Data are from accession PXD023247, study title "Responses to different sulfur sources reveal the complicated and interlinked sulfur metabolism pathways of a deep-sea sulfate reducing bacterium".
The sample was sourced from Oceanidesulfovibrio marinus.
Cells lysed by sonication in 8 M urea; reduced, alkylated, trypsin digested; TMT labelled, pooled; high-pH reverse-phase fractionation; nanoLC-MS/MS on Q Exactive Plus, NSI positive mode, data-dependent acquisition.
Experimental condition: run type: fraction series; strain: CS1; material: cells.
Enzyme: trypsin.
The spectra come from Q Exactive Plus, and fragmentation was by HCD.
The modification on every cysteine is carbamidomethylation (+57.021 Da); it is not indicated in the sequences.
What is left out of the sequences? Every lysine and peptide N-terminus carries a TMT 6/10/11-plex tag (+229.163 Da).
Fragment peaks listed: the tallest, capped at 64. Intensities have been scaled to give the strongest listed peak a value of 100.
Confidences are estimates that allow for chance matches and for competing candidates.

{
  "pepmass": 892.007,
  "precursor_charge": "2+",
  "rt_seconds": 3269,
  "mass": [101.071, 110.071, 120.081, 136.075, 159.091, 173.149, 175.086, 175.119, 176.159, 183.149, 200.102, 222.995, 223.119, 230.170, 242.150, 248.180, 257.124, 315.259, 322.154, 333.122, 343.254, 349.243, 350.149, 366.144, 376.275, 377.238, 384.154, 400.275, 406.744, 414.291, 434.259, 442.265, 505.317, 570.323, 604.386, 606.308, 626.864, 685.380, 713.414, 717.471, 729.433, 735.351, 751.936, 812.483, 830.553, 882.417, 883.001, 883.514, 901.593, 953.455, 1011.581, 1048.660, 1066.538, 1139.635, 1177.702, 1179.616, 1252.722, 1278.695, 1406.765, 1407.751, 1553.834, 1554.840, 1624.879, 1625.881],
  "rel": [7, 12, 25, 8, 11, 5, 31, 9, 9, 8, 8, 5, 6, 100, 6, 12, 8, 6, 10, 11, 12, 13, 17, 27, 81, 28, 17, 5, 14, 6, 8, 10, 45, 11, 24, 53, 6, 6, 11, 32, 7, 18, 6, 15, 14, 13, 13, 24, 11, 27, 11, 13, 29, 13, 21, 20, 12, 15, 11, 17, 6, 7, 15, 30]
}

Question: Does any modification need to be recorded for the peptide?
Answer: The answer is no.

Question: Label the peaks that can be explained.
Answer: 376.275 y1 +K | 505.317 y2 +E | 604.386 y3 +V | 717.471 y4 +L | 830.553 y5 +I | 901.593 y6 +A | 1048.660 y7 +F | 1177.702 y8 +E | 1406.765 y11 +GGD | 377.238 b1 +F | 434.259 b2 +G | 606.308 b4 +GD | 735.351 b5 +E | 882.417 b6 +F | 953.455 b7 +A | 1066.538 b8 +I | 1179.616 b9 +L | 1278.695 b10 +V | 349.243 a1 | 883.001 precursor-H2O 2+ | 120.081 imm(F) | 230.170 cleaved tag

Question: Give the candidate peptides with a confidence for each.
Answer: FGGDEFAILVEK - very strong

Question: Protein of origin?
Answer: Two-component system response regulator (DQK91_14690, A0A6P1ZHB4), residues 370 to 381; it is shared, with other genes numbering 1.

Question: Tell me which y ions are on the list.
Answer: y1, y2, y3, y4, y5, y6, y7, y8 and y11.

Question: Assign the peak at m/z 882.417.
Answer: Peak m/z 882.417 -> b6: the first 6 residues (FGGDEF), charge 1+.